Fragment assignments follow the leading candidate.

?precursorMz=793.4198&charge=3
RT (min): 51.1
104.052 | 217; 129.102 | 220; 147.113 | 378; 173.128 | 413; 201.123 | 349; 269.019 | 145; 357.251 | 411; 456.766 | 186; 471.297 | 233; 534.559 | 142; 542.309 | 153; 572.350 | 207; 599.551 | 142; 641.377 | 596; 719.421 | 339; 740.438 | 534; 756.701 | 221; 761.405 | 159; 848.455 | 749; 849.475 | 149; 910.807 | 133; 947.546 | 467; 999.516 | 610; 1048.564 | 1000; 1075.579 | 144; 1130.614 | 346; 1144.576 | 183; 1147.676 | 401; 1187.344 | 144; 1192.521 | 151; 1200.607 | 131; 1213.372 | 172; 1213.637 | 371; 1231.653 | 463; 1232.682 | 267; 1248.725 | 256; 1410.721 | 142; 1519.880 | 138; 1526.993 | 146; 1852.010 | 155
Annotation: immonium M at 104.052, y1-H2O at 129.102, y1 at 147.113, internal TV-CO at 173.128, internal TV at 201.123, y3 at 357.251, y4 at 471.297, b5 at 542.309, y5 at 572.350, b6 at 641.377, y6 at 719.421, b7 at 740.438, y7 at 848.455, b10 at 999.516, y9 at 1048.564, y10-NH3 at 1130.614, y11-NH3 at 1231.653
Proposed sequence: VRGTQVVGSDMTVTVEFTNPLK (prob. 0.75) / VRGTQVVGSDMTVTVQ[+0.9840]FTNPLK (prob. 0.10)
Measured neutral mass: 2377.238 Da

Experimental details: Source organism: Homo sapiens. Spectra were acquired by HCD fragmentation.